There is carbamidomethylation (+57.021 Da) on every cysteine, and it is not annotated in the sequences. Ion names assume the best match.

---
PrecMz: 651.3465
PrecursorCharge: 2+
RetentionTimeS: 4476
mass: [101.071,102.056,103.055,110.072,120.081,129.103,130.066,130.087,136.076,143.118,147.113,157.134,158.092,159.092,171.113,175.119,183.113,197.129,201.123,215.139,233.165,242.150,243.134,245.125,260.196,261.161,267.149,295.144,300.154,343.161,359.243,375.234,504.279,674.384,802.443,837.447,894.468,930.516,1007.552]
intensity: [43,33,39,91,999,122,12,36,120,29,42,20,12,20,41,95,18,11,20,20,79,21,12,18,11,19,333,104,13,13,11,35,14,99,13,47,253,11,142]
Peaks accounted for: y1 +R 175.119, y3 +LS 375.234, y4 +E 504.279, y6 +GL 674.384, y7 +Y 837.447, y8 +G 894.468, y9 +I 1007.552, b2 +FF 295.144, y1-NH3 158.092, y2-NH3 245.125, a2 267.149, int. IG-CO 143.118, int. IG 171.113, int. LS-H2O 183.113, int. LS 201.123, int. LE-CO 215.139, int. FI-CO 233.165, int. LE 243.134, int. FI 261.161, int. GLE 300.154, immonium E 102.056, immonium F 120.081, immonium Y 136.076
Likeliest peptide: FFIGYGLELSR - 99%
Monoisotopic mass: 1300.6816 Da
Intensity explained: 83%
Bond coverage: 7 of 10
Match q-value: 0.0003
Order not fixed by the main ion series: G6-L7, L9-S10

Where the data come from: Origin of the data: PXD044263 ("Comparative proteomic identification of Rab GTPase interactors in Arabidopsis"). Source species: Arabidopsis thaliana. Peptides were produced with trypsin as the protease. Which instrument? Q Exactive.